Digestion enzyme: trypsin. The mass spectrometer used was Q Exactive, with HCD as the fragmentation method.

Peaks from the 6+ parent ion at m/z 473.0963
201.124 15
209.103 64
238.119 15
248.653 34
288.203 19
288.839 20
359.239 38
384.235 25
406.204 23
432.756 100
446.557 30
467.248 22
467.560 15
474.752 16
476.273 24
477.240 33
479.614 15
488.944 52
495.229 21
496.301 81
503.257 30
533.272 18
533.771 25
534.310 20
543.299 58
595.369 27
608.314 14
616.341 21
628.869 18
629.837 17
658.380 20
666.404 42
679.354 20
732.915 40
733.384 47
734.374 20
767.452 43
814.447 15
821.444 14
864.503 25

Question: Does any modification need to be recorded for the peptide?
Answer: Negative.

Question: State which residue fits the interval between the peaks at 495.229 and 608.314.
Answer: The gap equals 113.085 and corresponds to leucine or isoleucine (L/I), which has a residue mass of 113.084.

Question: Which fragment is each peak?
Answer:
* 288.20 = y(2)
* 359.24 = y(3)
* 496.30 = y(4)
* 248.65 = y(4)++
* 595.37 = y(5)
* 666.40 = y(6)
* 767.45 = y(7)
* 384.24 = y(7)++
* 864.50 = y(8)
* 432.76 = y(8)++
* 288.84 = y(8)+++
* 476.27 = y(9)++
* 209.10 = b(2)
* 495.23 = b(5)
* 608.31 = b(6)
* 679.35 = b(7)
* 732.92 = b(14)++
* 488.94 = b(14)+++
* 814.45 = b(15)++
* 543.30 = b(15)+++
* 658.38 = int(PIRPGH)

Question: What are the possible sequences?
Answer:
1. AHSAQIAKPIRPGHYPASSPTAVHAIR (prob. 0.99)

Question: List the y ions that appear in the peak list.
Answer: y2, y3, y4, y5, y6, y7, y8 and y9.

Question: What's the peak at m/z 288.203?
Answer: Peak m/z 288.203 -> y(2): the last 2 residues (IR), charge 1+.

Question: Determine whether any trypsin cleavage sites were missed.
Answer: None present.